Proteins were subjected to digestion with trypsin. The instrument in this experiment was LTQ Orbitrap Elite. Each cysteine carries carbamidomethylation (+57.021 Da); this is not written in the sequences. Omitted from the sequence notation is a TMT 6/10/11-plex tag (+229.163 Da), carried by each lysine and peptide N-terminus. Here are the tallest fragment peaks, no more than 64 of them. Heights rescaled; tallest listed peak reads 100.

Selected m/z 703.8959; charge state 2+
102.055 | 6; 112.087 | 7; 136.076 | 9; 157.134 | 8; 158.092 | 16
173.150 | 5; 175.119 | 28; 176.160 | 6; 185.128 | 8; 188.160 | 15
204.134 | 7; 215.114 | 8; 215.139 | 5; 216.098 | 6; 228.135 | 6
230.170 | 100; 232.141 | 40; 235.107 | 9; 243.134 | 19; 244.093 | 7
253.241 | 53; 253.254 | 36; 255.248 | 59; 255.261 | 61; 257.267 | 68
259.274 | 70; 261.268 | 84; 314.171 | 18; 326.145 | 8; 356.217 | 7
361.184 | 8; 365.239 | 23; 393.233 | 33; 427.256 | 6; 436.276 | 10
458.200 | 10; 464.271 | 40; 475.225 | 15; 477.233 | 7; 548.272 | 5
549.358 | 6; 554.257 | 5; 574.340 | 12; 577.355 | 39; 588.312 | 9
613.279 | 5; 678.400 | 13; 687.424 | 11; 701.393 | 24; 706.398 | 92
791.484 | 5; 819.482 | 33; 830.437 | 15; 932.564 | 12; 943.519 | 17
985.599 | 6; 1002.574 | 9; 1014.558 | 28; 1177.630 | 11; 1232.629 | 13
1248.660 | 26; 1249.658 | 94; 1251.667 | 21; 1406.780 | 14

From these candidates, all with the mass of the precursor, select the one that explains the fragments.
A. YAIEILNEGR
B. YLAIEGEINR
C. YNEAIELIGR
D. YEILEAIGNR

Best fit: A
Ion types: b and y; matched: 15 for A, 7 for B, 4 for C and 3 for D.

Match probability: 0.99
Ion assignments: [(102.055, "immonium E"), (112.087, "immonium R-NH3"), (136.076, "immonium Y"), (158.092, "y1-NH3"), (175.119, "y1"), (215.114, "y2-NH3"), (230.170, "tag ion"), (232.141, "y2"), (314.171, "internal AIE"), (356.217, "internal IEI"), (361.184, "y3"), (365.239, "a1"), (393.233, "b1"), (427.256, "internal AIEI"), (436.276, "a2"), (458.200, "y4-NH3"), (464.271, "b2"), (475.225, "y4"), (549.358, "a3"), (577.355, "b3"), (588.312, "y5"), (678.400, "a4"), (701.393, "y6"), (706.398, "b4"), (791.484, "a5"), (819.482, "b5"), (830.437, "y7"), (932.564, "b6"), (943.519, "y8"), (1014.558, "y9"), (1406.780, "p")]